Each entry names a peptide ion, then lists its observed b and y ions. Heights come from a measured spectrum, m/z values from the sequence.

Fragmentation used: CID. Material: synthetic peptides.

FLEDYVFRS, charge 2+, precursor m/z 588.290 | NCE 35
261.160|19 "b(2)"
262.151|8 "y(2)"
390.202|7 "b(3)"
409.219|23 "y(3)"
458.214|2 "y(7)++"
505.229|9 "b(4)"
508.288|25 "y(4)"
514.756|3 "y(8)++"
535.769|100 "b(8)++"
668.293|8 "b(5)"
671.351|15 "y(5)"
767.361|11 "b(6)"
786.378|24 "y(6)"
914.429|6 "b(7)"
915.421|66 "y(7)"
1028.505|3 "y(8)"
1070.531|1 "b(8)"

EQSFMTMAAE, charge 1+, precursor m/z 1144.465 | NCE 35
522.223|8 "y(5)"
623.249|5 "b(5)"
653.263|9 "y(6)"
724.297|10 "b(6)"
800.332|5 "y(7)"
855.338|38 "b(7)"
887.364|10 "y(8)"
926.375|65 "b(8)"
997.412|100 "b(9)"
1015.422|1 "y(9)"

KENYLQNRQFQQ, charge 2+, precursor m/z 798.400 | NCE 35
258.145|8 "b(2)"
275.135|2 "y(2)"
372.188|4 "b(3)"
388.701|2 "b(6)++"
422.203|3 "y(3)"
523.773|2 "b(8)++"
535.251|4 "b(4)"
550.262|3 "y(4)"
587.802|7 "b(9)++"
648.335|10 "b(5)"
661.336|16 "b(10)++"
669.831|7 "y(10)++"
706.363|16 "y(5)"
725.365|100 "b(11)++"
734.352|17 "y(11)++"
776.394|17 "b(6)"
820.406|31 "y(6)"
890.437|3 "b(7)"
948.465|38 "y(7)"
1046.538|11 "b(8)"
1061.549|25 "y(8)"
1174.596|10 "b(9)"
1224.612|14 "y(9)"
1321.665|25 "b(10)"
1338.655|20 "y(10)"
1449.723|4 "b(11)"
1467.698|11 "y(11)"

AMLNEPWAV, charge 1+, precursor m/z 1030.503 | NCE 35
375.203|3 "y(3)"
472.255|77 "y(4)"
559.254|8 "b(5)"
601.298|6 "y(5)"
656.307|3 "b(6)"
715.341|5 "y(6)"
828.425|10 "y(7)"
842.387|19 "b(7)"
913.424|100 "b(8)"

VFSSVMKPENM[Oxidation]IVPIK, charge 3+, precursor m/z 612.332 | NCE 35
247.144|7 "b(2)"
334.176|1 "b(3)"
357.250|2 "y(3)"
456.318|2 "y(4)"
503.257|1 "b(9)++"
520.277|3 "b(5)"
569.402|3 "y(5)"
633.797|2 "b(11)++"
658.359|13 "y(11)++"
690.339|1 "b(12)++"
707.893|7 "y(12)++"
751.409|11 "y(13)++"
794.925|100 "y(14)++"
868.460|6 "y(15)++"

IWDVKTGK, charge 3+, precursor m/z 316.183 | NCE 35
266.676|100 "y(5)++"
300.171|4 "b(2)"
305.182|6 "y(3)"
324.190|3 "y(6)++"
415.198|35 "b(3)"
417.229|50 "y(7)++"
433.277|2 "y(4)"

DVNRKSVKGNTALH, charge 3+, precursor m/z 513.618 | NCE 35
156.077|11 "y(1)"
215.103|1 "b(2)"
269.161|2 "y(2)"
370.706|3 "y(7)++"
400.225|1 "b(7)++"
420.240|2 "y(8)++"
441.246|3 "y(4)"
463.756|2 "y(9)++"
464.272|21 "b(8)++"
485.247|3 "b(4)"
492.783|7 "b(9)++"
549.804|2 "b(10)++"
600.328|3 "b(11)++"
605.854|2 "y(11)++"
612.310|12 "y(6)"
613.342|10 "b(5)"
635.847|14 "b(12)++"
662.876|6 "y(12)++"
692.389|100 "b(13)++"
700.374|2 "b(6)"
712.410|2 "y(13)++"
740.405|2 "y(7)"
799.442|7 "b(7)"
927.537|2 "b(8)"

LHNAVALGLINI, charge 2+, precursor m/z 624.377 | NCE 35
246.145|21 "y(2)"
251.150|1 "b(2)"
359.229|14 "y(3)"
360.214|2 "b(7)++"
365.193|1 "b(3)"
388.724|1 "b(8)++"
436.230|5 "b(4)"
445.266|14 "b(9)++"
472.313|5 "y(4)"
501.808|30 "b(10)++"
529.334|26 "y(5)"
535.299|32 "b(5)"
558.830|100 "b(11)++"
567.835|8 "y(11)++"
606.336|45 "b(6)"
642.419|13 "y(6)"
713.456|21 "y(7)"
719.420|45 "b(7)"
776.441|11 "b(8)"
812.524|3 "y(8)"
889.525|46 "b(9)"
1002.609|74 "b(10)"
1116.652|7 "b(11)"

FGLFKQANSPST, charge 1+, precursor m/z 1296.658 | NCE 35
465.250|3 "b(4)"
593.345|7 "b(5)"
704.321|12 "y(7)"
721.403|24 "b(6)"
792.440|25 "b(7)"
832.416|13 "y(8)"
906.483|30 "b(8)"
979.484|13 "y(9)"
993.515|100 "b(9)"
1090.568|6 "b(10)"
1092.568|6 "y(10)"
1149.590|2 "y(11)"
1177.600|21 "b(11)"

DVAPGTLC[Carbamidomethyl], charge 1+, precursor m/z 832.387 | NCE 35
541.262|2 "b(6)"
547.254|100 "y(5)"
618.292|18 "y(6)"
654.346|14 "b(7)"

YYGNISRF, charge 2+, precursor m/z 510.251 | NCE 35
166.086|4 "y(1)"
322.187|4 "y(2)"
327.134|30 "b(2)"
384.155|4 "b(3)"
409.219|33 "y(3)"
427.711|9 "b(7)++"
428.719|6 "y(7)++"
498.198|7 "b(4)"
522.303|10 "y(4)"
611.282|10 "b(5)"
636.346|6 "y(5)"
693.368|100 "y(6)"
854.416|5 "b(7)"
856.431|6 "y(7)"

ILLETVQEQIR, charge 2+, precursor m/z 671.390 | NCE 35
227.175|23 "b(2)"
288.203|16 "y(2)"
340.259|15 "b(3)"
416.262|34 "y(3)"
437.243|2 "y(7)++"
469.302|25 "b(4)"
501.764|2 "y(8)++"
545.304|59 "y(4)"
558.306|100 "y(9)++"
570.350|15 "b(5)"
614.848|11 "y(10)++"
772.431|50 "y(6)"
797.477|24 "b(7)"
873.479|99 "y(7)"
926.519|15 "b(8)"
1002.521|71 "y(8)"
1054.578|16 "b(9)"
1115.605|68 "y(9)"
1167.662|32 "b(10)"
1228.690|2 "y(10)"

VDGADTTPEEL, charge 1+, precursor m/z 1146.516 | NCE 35
458.188|6 "b(5)"
487.240|100 "y(4)"
559.236|2 "b(6)"
588.288|31 "y(5)"
660.284|56 "b(7)"
689.335|8 "y(6)"
757.336|2 "b(8)"
804.362|6 "y(7)"
875.399|3 "y(8)"
886.379|17 "b(9)"
932.421|11 "y(9)"
1015.421|79 "b(10)"
1047.448|3 "y(10)"

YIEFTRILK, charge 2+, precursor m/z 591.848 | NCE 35
260.197|7 "y(2)"
277.155|22 "b(2)"
373.281|3 "y(3)"
389.253|2 "y(6)++"
406.197|17 "b(3)"
453.774|34 "y(7)++"
462.253|3 "b(7)++"
510.316|23 "y(8)++"
518.795|1 "b(8)++"
529.382|8 "y(4)"
553.266|2 "b(4)"
630.430|20 "y(5)"
777.498|46 "y(6)"
810.414|10 "b(6)"
906.541|100 "y(7)"
923.499|21 "b(7)"
1019.625|3 "y(8)"
1036.583|34 "b(8)"